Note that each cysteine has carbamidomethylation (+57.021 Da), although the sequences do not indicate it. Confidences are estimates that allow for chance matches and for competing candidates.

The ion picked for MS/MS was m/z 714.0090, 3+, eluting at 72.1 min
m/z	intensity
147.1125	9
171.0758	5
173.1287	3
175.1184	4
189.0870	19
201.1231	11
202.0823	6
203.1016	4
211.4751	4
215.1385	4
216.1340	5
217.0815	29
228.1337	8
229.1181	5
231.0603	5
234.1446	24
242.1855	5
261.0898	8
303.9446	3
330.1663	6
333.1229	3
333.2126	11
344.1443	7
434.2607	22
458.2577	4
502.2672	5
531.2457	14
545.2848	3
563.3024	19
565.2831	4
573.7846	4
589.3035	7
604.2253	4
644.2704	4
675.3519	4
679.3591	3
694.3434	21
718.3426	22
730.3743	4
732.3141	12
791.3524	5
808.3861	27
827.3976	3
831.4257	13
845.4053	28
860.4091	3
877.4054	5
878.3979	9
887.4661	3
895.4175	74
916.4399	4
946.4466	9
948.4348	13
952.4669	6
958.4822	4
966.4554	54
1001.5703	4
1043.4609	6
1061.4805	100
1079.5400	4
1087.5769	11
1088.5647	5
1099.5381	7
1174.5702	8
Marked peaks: {"y1": 147.11, "y2": 234.14, "y3": 333.21, "y4": 434.26, "y5": 563.30, "y6": 694.34, "y7": 808.39, "y8": 895.42, "y9": 966.46, "y10": 1079.54, "b2": 217.08, "b3": 330.17, "b4": 458.26, "b5": 589.30, "b6": 718.34, "b7": 831.43, "b8": 946.45, "b9": 1061.48, "b9 2+": 531.25, "b10": 1174.57, "y2-H2O": 216.13, "y7-NH3": 791.35, "y8-H2O": 877.41, "y8-NH3": 878.40, "b9-H2O": 1043.46, "a2": 189.09, "int TV-CO": 173.13, "int TV": 201.12, "int SN": 202.08, "int ID": 229.12, "int DD": 231.06, "int LK": 242.19, "int ME": 261.09, "int SNM": 333.12, "int IDD": 344.14, "int ELKM": 502.27}
Sequence: SELKMEIDDLASNMETVSK (0.99)
PTMs: none; Chemical formula: C88H150N22O35S2; Calculated mass: 2139.0075 Da; Precursor mass error: -1.1 ppm; Backbone bonds with an ion: 17 of 18; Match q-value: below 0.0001; Source protein: Myosin-4 (Myh4, Q5SX39); Residues: 1226-1244; Order not fixed by the main ion series: S1-E2

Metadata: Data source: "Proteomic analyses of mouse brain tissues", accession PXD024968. This one is from Mus musculus. The study examines brain proteome changes in a creatine transporter (Slc6a8) knockout mouse model of creatine transporter deficiency and the effect of intranasal dodecyl creatine ester treatment. Label-free proteomics was done on cortex, hippocampus, cerebellum, brain stem and muscle from wild-type, vehicle-treated knockout and treated knockout mice (8 per group). This run set holds vehicle-treated knockout and wild-type mice. Digestion was done with trypsin. How were the spectra acquired? On Q Exactive HF, using HCD.